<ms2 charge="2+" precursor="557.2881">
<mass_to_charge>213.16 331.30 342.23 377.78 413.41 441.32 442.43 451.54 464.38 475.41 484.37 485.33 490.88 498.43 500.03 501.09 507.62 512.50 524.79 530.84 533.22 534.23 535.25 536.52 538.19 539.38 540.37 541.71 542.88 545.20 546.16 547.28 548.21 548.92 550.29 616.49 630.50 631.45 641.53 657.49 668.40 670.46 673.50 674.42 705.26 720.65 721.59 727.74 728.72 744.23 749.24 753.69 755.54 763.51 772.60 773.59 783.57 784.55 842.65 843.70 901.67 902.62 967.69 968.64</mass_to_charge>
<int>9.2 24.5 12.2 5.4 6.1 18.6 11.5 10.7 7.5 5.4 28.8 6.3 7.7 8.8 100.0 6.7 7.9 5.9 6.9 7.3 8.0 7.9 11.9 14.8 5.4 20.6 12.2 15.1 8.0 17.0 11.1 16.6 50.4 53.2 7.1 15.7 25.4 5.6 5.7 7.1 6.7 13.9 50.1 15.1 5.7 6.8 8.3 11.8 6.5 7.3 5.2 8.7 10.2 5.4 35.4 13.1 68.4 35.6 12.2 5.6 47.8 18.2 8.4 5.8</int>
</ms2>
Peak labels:
331.30 y3+
630.50 y5+
842.65 y7+
500.03 y8++
484.37 b4+
670.46 b5+
783.57 b6+
967.69 b8+
755.54 a6+
548.21 precursor-H2O++
485.33 b4+ 13C
631.45 y5+ 13C
784.55 b6+ 13C
843.70 y7+ 13C
968.64 b8+ 13C
Assignment: DRPDWLPSK
ID confidence: 99%
PTMs: none
Precursor mass error: +0.2 ppm
Precursor neutral mass: 1112.562 Da
Order not shown by the fragments: P3-D4, P7-S8

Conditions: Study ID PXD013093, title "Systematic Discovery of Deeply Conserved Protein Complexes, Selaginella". The sample was obtained from Selaginella moellendorffii. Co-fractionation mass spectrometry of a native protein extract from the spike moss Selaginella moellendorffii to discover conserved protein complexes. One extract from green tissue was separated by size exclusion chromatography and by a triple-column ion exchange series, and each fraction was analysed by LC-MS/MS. Recorded for this sample: run type: fraction series; material: green tissue; extract: native protein extract, size exclusion chromatography; fraction: SEC fraction 26. The digest was prepared with trypsin. Acquisition was done on Orbitrap Fusion Lumos. Fragment masses are of low resolution, good to about 0.5 m/z.